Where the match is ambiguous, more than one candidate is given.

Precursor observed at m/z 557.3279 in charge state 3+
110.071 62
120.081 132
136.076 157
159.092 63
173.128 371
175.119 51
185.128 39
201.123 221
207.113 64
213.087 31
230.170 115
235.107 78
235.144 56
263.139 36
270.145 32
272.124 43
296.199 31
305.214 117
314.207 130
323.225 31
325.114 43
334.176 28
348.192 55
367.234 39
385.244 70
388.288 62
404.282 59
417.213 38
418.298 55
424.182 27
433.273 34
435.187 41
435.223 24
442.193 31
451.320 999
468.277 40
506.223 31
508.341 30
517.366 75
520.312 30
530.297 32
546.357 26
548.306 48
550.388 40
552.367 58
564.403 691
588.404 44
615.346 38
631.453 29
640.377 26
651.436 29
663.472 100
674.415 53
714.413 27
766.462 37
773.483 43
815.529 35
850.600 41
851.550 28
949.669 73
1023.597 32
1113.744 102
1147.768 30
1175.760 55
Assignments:
imm Y 136.076
a2 173.128
int. IA 185.128
b2 201.123
int. AY-CO 207.113
int. AY 235.107
int. YV-CO 235.144
int. YV 263.139
int. VGD 272.124
b3-H2O 296.199
intact tag 305.214
b3 314.207
int. AYV 334.176
int. IAY 348.192
b4-H2O 367.234
b4 385.244
int. YVGD 435.187
y1 451.320
a5 520.312
b5-H2O 530.297
b5 548.306
y2 564.403
y3 663.472
y5 851.550
y7 1023.597
Interpretation: SLIAYVGDSTVLK[+304.2071] - almost certain
PTMs: a TMTpro tag on K13
Error: -0.2 ppm
Explained intensity: 66%
Cleavages seen: 9 of 12
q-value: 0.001
Protein match: Embigin (Emb, P21995)
Residues the ladder does not order: S1-L2, G7-D8, S9-T10

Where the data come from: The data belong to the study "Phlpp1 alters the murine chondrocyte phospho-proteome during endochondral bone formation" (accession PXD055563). Taxonomy: Mus musculus. Recorded for this sample: material: chondrocytes; extract: total protein (unenriched); fraction: 05. Proteins were proteolysed with trypsin. The instrument was Orbitrap Fusion Lumos.